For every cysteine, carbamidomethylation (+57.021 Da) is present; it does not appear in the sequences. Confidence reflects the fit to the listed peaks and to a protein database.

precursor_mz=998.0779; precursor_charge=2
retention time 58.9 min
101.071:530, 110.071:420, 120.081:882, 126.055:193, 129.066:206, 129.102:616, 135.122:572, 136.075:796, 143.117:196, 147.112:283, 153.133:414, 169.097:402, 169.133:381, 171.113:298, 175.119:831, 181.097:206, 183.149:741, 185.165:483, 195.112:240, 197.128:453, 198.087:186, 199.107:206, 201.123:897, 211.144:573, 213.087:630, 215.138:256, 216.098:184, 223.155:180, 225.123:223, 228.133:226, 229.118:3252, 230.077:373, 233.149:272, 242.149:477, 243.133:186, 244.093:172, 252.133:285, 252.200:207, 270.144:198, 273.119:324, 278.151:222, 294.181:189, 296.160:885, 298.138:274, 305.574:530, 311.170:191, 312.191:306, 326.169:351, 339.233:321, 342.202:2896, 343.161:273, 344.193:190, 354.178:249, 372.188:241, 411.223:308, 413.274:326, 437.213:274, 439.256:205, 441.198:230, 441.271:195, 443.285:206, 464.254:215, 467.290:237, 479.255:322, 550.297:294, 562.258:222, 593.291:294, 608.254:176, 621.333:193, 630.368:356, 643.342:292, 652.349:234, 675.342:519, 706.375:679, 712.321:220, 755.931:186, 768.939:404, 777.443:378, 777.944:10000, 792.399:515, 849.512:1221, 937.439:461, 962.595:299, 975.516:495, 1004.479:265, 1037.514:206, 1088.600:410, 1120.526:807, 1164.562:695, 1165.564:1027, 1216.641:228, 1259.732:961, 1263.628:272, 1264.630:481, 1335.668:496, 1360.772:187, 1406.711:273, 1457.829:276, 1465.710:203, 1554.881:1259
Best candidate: VELVPPTPAEIPTAIQSVK(+6) (very strong, 99%)
Modified residues: a heavy SILAC label on K19; Formula: C85[13C]6H153N21O28; Theoretical neutral mass: 1994.1395 Da; Share of listed intensity explained: 62%; Bonds covered: 12 of 18; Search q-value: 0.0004; Measured neutral mass: 1994.141 Da
Peak identities: y1 153.133, y2 252.200, y3 339.233, y4 467.290, y8 849.512, y9 962.595, y12 1259.732, y12++ 630.368, y13 1360.772, y14 1457.829, y15 1554.881, y15++ 777.944, b2 229.118, b3 342.202, b4 441.271, y1-H2O 135.122, y15-H2O++ 768.939, a2 201.123, a4 413.274, int. PA 169.097, int. VP-CO 169.133, int. PT-CO 171.113, int. PT-H2O 181.097, int. IP-CO 183.149, int. PP 195.112, int. VP 197.128, int. QS-H2O 198.087, int. PT 199.107, int. IP 211.144, int. EL-CO 215.138, int. QS 216.098, int. EL-H2O 225.123, int. IQ 242.149, int. EL 243.133, int. TPA-H2O 252.133, int. TPA 270.144, int. PPT-H2O 278.151, int. VPP 294.181, int. PPT 296.160, int. PAE 298.138, int. IPT 312.191, int. PAEI 411.223, int. ELVP 439.256, int. PPTPAE 593.291, Imm-Q 101.071

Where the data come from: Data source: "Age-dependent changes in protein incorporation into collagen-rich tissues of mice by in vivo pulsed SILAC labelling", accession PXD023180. The sample under study is from Mus musculus. Sample details: treatment: pulsed SILAC heavy lysine diet. Enzymatic digestion was performed using trypsin. Fragmentation: HCD.